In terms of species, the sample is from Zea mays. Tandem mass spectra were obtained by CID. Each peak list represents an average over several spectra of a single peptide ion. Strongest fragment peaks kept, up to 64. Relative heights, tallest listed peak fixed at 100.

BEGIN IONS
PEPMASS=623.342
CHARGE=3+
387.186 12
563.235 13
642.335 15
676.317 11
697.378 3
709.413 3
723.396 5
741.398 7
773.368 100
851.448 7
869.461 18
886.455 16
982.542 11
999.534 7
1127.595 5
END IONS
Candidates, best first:
  TATGTPLVQLLPLSDGER [probable]
PTMs: none; Calculated mass: 1867.0051 Da; Intensity explained: 97%; Bond coverage: 7 of 17; Order not fixed by the main ion series: T1-L7, S14-R18
Peak labels: y(7) = 773.37, b(9) = 869.46, y(8) = 886.46, b(7) = 642.34, y(5) = 563.24, y(7)++ = 387.19, y(6) = 676.32, b(10) = 982.54, b(8) = 741.40, y(9) = 999.53, b(9)-H2O = 851.45, b(8)-H2O = 723.40, y(10) = 1127.60